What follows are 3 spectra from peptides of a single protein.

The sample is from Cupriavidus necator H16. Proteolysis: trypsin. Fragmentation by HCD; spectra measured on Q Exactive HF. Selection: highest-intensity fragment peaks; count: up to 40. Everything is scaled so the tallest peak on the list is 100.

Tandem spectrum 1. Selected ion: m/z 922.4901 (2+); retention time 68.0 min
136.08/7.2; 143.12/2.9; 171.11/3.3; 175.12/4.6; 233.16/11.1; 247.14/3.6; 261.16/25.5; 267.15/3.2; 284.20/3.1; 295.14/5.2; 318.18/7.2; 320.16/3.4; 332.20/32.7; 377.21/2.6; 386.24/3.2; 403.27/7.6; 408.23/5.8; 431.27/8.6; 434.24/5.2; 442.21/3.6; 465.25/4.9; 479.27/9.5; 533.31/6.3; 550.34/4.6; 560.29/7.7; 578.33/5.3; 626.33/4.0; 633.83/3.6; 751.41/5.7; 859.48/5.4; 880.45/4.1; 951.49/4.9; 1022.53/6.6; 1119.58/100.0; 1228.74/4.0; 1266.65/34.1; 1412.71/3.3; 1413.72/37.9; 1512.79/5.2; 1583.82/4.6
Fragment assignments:
| m/z | ion |
|---|---|
| 175.12 | y(1) +R |
| 377.21 | y(3) +TT |
| 751.41 | y(6) +FQV |
| 880.45 | y(7) +E |
| 951.49 | y(8) +A |
| 1022.53 | y(9) +A |
| 1119.58 | y(10) +P |
| 560.29 | y(10)++ |
| 1266.65 | y(11) +F |
| 633.83 | y(11)++ |
| 1413.72 | y(12) +F |
| 1512.79 | y(13) +V |
| 1583.82 | y(14) +A |
| 261.16 | b(2) +FL |
| 332.20 | b(3) +A |
| 431.27 | b(4) +V |
| 578.33 | b(5) +F |
| 233.16 | a(2) |
| 403.27 | a(4) |
| 550.34 | a(5) |
| 143.12 | int AV-CO |
| 171.11 | int AV |
| 247.14 | int VF |
| 267.15 | int FF-CO |
| 284.20 | int LAV |
| 295.14 | int FF |
| 318.18 | int AVF |
| 465.25 | int AVFF |
Possible peptides:
- FLAVFFPAAEFQVTTR [firm]

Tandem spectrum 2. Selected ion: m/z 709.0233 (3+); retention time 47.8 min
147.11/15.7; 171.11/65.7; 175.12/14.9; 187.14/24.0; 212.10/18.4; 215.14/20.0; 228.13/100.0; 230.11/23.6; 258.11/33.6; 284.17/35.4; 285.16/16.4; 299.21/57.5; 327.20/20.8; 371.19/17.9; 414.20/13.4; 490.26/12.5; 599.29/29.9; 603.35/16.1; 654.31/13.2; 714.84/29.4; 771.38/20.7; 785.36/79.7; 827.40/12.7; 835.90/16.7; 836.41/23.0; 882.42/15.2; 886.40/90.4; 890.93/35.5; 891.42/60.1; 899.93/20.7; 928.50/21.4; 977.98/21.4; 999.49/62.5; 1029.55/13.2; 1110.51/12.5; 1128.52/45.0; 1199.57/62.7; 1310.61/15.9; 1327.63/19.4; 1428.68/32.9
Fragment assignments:
| m/z | ion |
|---|---|
| 147.11 | y(1) +K |
| 284.17 | y(2) +H |
| 599.29 | y(4) +WE |
| 785.36 | y(6) +GE |
| 886.40 | y(7) +T |
| 999.49 | y(8) +L |
| 1199.57 | y(10) +AE |
| 1327.63 | y(11) +Q |
| 1428.68 | y(12) +T |
| 714.84 | y(12)++ |
| 771.38 | y(13)++ +L |
| 835.90 | y(14)++ +E |
| 899.93 | y(15)++ +Q |
| 977.98 | y(17)++ +GV |
| 171.11 | b(2) +GL |
| 228.13 | b(3) +G |
| 327.20 | b(4) +V |
| 1110.51 | y(9)-H2O |
| 1310.61 | y(11)-NH3 |
| 827.40 | y(14)-NH3++ |
| 890.93 | y(15)-H2O++ |
| 891.42 | y(15)-NH3++ |
| 299.21 | a(4) |
| 187.14 | int LT-CO |
| 212.10 | int TQ-H2O |
| 215.14 | int LT |
| 230.11 | int TQ |
| 258.11 | int QE |
| 285.16 | int GVQ |
| 371.19 | int QEL |
| 414.20 | int GVQE |
| 836.41 | y(14)++ isotope |
Possible peptides:
- GLGVQELTQAELTGEWEHK [firm]

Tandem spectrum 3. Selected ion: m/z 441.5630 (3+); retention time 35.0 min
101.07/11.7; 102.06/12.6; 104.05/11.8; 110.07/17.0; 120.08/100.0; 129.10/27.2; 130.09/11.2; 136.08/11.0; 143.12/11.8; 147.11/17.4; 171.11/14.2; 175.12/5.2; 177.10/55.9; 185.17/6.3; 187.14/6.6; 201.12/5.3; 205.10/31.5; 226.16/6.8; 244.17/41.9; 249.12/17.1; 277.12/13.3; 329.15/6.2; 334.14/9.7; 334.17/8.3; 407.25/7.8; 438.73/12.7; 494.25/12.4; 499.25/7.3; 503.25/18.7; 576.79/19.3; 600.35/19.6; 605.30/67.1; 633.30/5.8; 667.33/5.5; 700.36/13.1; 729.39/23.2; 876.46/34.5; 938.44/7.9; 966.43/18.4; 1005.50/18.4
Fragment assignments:
| m/z | ion |
|---|---|
| 147.11 | y(1) +K |
| 244.17 | y(2) +P |
| 600.35 | y(5) +ARE |
| 729.39 | y(6) +E |
| 876.46 | y(7) +F |
| 438.73 | y(7)++ |
| 1005.50 | y(8) +E |
| 503.25 | y(8)++ |
| 576.79 | y(9)++ +F |
| 605.30 | y(10)++ +G |
| 171.11 | b(2) +IG |
| 129.10 | y(1)-H2O |
| 130.09 | y(1)-NH3 |
| 226.16 | y(2)-H2O |
| 494.25 | y(8)-H2O++ |
| 143.12 | a(2) |
| 177.10 | int GF-CO |
| 205.10 | int GF |
| 249.12 | int FE-CO |
| 277.12 | int FE |
| 334.14 | int GFE |
| 102.06 | E immonium |
| 120.08 | F immonium |
Possible peptides:
- IGFEFEAREPK [firm]

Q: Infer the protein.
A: DNA topoisomerase (topB, Q0K5G1).

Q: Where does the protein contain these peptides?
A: FLAVFFPAAEFQVTTR (413-428), GLGVQELTQAELTGEWEHK (564-582), IGFEFEAREPK (813-823).

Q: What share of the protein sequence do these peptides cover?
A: 46 of 895 residues; coverage 5%.